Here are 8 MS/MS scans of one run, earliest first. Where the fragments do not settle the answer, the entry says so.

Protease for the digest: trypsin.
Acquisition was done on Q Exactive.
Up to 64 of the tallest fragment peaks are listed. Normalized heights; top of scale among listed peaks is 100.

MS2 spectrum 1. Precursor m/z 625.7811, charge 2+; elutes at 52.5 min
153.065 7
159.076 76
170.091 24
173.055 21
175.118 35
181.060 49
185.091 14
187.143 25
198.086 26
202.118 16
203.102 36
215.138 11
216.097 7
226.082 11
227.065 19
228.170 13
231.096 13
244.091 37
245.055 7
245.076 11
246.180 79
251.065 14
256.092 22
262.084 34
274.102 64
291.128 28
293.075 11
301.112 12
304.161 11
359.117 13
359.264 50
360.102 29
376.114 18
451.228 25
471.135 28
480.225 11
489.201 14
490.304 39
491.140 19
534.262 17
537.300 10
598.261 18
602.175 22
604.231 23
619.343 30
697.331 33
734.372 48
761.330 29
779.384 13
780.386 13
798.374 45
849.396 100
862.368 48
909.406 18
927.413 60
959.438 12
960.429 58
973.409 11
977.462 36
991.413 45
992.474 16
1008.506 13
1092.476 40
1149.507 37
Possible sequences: {"AN(deam)SQDDEMLVK": 0.90, "ASN(deam)QDDEMLVK": 0.10}
Elemental formula: C50H83N13O22S
Calculated mass: 1249.5496 Da
Error: -1.6 ppm
Intensity explained: 41%
Labelled peaks, assuming the first:
153.065 7 none
159.076 76 a2
170.091 24 none
173.055 21 none
175.118 35 none
181.060 49 none
185.091 14 none
187.143 25 none
198.086 26 none
202.118 16 none
203.102 36 none
215.138 11 none
216.097 7 none
226.082 11 none
227.065 19 none
228.170 13 y2-H2O
231.096 13 none
244.091 37 none
245.055 7 none
245.076 11 none
246.180 79 y2
251.065 14 none
256.092 22 b3-H2O
262.084 34 none
274.102 64 b3
291.128 28 none
293.075 11 none
301.112 12 none
304.161 11 none
359.117 13 QDD internal
359.264 50 y3
360.102 29 DDE internal
376.114 18 DEM internal
451.228 25 none
471.135 28 none
480.225 11 y8-H2O²⁺
489.201 14 DEML internal
490.304 39 y4
491.140 19 DDEM internal
534.262 17 none
537.300 10 none
598.261 18 none
602.175 22 none
604.231 23 none
619.343 30 y5
697.331 33 none
734.372 48 y6
761.330 29 none
779.384 13 none
780.386 13 none
798.374 45 none
849.396 100 y7
862.368 48 none
909.406 18 none
927.413 60 none
959.438 12 y8-H2O
960.429 58 y8-NH3
973.409 11 none
977.462 36 y8
991.413 45 none
992.474 16 none
1008.506 13 none
1092.476 40 none
1149.507 37 none

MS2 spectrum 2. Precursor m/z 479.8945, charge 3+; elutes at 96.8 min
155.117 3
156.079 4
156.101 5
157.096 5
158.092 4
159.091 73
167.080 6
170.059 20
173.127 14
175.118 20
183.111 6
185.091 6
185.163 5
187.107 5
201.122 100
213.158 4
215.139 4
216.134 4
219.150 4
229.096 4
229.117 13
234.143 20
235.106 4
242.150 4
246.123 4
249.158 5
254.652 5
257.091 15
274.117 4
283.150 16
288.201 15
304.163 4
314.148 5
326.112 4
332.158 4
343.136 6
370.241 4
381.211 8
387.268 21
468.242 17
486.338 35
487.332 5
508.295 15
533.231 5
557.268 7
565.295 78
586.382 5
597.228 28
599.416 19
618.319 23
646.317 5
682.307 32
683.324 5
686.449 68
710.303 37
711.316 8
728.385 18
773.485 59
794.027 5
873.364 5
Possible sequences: {"DLM(ox)AQLYPSFSK, carrying a sodium ion in place of a proton (+21.982 Da) at an undetermined site": 0.90}
Labelled peaks:
155.117 3 none
156.079 4 none
156.101 5 none
157.096 5 none
158.092 4 none
159.091 73 none
167.080 6 none
170.059 20 none
173.127 14 none
175.118 20 none
183.111 6 none
185.091 6 none
185.163 5 none
187.107 5 none
201.122 100 none
213.158 4 none
215.139 4 none
216.134 4 y2-H2O
219.150 4 none
229.096 4 none
229.117 13 none
234.143 20 y2
235.106 4 none
242.150 4 none
246.123 4 none
249.158 5 none
254.652 5 none
257.091 15 none
274.117 4 none
283.150 16 y5²⁺
288.201 15 none
304.163 4 none
314.148 5 PSF-H2O internal
326.112 4 none
332.158 4 PSF internal
343.136 6 none
370.241 4 none
381.211 8 y3
387.268 21 none
468.242 17 y4
486.338 35 none
487.332 5 none
508.295 15 none
533.231 5 b5-CH4SO
557.268 7 none
565.295 78 y5
586.382 5 none
597.228 28 b5
599.416 19 none
618.319 23 none
646.317 5 b6-CH4SO
682.307 32 none
683.324 5 none
686.449 68 none
710.303 37 b6
711.316 8 none
728.385 18 none
773.485 59 none
794.027 5 none
873.364 5 b7

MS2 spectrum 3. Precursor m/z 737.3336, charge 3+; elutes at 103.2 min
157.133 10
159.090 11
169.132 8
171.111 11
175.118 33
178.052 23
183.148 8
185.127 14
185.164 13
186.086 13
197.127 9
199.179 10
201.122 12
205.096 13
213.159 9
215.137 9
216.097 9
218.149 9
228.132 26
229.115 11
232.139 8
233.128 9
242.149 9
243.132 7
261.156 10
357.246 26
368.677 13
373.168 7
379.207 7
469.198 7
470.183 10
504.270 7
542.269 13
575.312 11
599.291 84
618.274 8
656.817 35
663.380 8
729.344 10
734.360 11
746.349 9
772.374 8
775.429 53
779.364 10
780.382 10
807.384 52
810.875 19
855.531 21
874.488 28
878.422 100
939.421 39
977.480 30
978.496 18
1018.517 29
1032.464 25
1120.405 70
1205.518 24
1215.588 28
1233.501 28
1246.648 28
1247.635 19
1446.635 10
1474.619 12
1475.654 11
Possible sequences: {"FGQEEETYNIVAAHGYFGR plus a sodium ion in place of a proton (+21.982 Da), site not determined": 0.90}
Labelled peaks:
157.133 10 none
159.090 11 none
169.132 8 none
171.111 11 VA internal
175.118 33 y1
178.052 23 none
183.148 8 none
185.127 14 none
185.164 13 IV-CO internal
186.086 13 GQ internal
197.127 9 none
199.179 10 none
201.122 12 none
205.096 13 b2
213.159 9 IV internal
215.137 9 none
216.097 9 none
218.149 9 none
228.132 26 NI internal
229.115 11 none
232.139 8 y2
233.128 9 none
242.149 9 VAA internal
243.132 7 none
261.156 10 none
357.246 26 none
368.677 13 y6²⁺
373.168 7 none
379.207 7 y3
469.198 7 none
470.183 10 none
504.270 7 none
542.269 13 y4
575.312 11 none
599.291 84 y5
618.274 8 none
656.817 35 none
663.380 8 none
729.344 10 none
734.360 11 none
746.349 9 none
772.374 8 none
775.429 53 none
779.364 10 none
780.382 10 none
807.384 52 y7
810.875 19 none
855.531 21 none
874.488 28 none
878.422 100 y8
939.421 39 y16²⁺
977.480 30 y9
978.496 18 none
1018.517 29 none
1032.464 25 none
1120.405 70 b9
1205.518 24 none
1215.588 28 none
1233.501 28 b10
1246.648 28 none
1247.635 19 none
1446.635 10 none
1474.619 12 none
1475.654 11 none

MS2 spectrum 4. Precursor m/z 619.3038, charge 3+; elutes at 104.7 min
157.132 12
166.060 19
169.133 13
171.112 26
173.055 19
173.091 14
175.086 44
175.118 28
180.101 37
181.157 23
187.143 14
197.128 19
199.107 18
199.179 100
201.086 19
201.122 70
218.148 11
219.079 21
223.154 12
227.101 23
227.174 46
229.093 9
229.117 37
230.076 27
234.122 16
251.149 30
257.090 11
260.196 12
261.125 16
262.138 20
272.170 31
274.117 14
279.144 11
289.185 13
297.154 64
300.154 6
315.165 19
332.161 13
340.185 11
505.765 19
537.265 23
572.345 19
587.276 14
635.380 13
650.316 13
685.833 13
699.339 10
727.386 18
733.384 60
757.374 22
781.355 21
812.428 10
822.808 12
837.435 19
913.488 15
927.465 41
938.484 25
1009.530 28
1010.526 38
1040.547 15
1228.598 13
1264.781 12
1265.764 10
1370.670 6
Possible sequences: {"GDGIAEAW(ox)LGHPVFQDK": 0.70}
Labelled peaks:
157.132 12 none
166.060 19 none
169.133 13 none
171.112 26 none
173.055 19 b2
173.091 14 none
175.086 44 none
175.118 28 none
180.101 37 none
181.157 23 none
187.143 14 none
197.128 19 none
199.107 18 none
199.179 100 none
201.086 19 none
201.122 70 none
218.148 11 none
219.079 21 none
223.154 12 none
227.101 23 none
227.174 46 none
229.093 9 none
229.117 37 none
230.076 27 b3
234.122 16 none
251.149 30 none
257.090 11 none
260.196 12 none
261.125 16 none
262.138 20 y2
272.170 31 none
274.117 14 none
279.144 11 none
289.185 13 none
297.154 64 none
300.154 6 none
315.165 19 none
332.161 13 none
340.185 11 none
505.765 19 none
537.265 23 y4
572.345 19 none
587.276 14 none
635.380 13 none
650.316 13 none
685.833 13 none
699.339 10 none
727.386 18 none
733.384 60 y6
757.374 22 y13²⁺
781.355 21 none
812.428 10 none
822.808 12 none
837.435 19 none
913.488 15 none
927.465 41 y8
938.484 25 none
1009.530 28 none
1010.526 38 none
1040.547 15 y9
1228.598 13 none
1264.781 12 none
1265.764 10 none
1370.670 6 none

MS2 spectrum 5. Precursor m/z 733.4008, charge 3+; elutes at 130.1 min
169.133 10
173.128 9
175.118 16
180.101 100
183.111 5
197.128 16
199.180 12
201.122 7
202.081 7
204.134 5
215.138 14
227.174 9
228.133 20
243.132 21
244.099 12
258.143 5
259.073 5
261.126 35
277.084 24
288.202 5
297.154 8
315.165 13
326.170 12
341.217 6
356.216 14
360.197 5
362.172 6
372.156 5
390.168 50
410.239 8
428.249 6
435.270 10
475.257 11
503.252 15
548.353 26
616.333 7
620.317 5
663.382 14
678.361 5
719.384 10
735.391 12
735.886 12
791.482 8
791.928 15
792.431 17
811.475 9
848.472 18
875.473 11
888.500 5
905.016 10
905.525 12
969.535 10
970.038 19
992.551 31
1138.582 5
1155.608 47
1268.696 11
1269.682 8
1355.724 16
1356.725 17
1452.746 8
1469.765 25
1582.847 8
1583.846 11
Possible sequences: not identified

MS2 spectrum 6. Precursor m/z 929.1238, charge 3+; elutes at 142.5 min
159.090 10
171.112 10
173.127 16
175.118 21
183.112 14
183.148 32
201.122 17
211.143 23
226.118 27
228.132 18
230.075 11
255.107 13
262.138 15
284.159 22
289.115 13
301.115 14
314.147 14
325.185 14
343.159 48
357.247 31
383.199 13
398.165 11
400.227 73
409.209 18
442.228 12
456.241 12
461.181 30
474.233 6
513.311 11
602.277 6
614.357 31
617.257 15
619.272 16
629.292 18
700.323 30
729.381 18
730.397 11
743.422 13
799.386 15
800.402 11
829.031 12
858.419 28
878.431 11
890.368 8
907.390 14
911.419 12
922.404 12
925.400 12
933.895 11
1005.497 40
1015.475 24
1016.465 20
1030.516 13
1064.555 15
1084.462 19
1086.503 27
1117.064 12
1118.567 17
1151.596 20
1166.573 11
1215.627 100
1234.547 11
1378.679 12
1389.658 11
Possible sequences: unidentified

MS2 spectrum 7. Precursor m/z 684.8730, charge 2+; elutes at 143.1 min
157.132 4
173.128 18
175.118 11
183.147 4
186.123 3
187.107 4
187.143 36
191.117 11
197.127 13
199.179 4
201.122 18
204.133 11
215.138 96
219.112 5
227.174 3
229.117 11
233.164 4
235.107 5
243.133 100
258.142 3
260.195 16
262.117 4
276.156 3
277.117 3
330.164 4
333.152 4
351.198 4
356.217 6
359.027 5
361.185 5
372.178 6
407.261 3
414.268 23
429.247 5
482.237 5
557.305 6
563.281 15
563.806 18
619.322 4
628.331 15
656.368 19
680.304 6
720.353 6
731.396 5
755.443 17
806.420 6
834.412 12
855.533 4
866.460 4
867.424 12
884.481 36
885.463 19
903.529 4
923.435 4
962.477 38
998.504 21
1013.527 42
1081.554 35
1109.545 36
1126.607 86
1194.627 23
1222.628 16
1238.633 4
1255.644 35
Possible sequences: unknown

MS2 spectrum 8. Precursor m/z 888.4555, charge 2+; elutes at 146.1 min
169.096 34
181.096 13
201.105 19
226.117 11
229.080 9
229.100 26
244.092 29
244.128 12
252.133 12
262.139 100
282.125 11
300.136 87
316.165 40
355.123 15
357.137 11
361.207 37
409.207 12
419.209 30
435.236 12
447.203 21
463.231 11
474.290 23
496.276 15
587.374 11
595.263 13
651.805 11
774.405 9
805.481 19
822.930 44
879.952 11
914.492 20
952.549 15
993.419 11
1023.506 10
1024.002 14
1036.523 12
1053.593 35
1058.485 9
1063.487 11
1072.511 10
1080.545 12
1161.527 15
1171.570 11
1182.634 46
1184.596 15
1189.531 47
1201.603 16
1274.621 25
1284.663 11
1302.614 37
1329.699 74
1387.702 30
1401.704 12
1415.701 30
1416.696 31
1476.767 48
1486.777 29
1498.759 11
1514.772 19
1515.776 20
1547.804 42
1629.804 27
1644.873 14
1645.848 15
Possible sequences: none found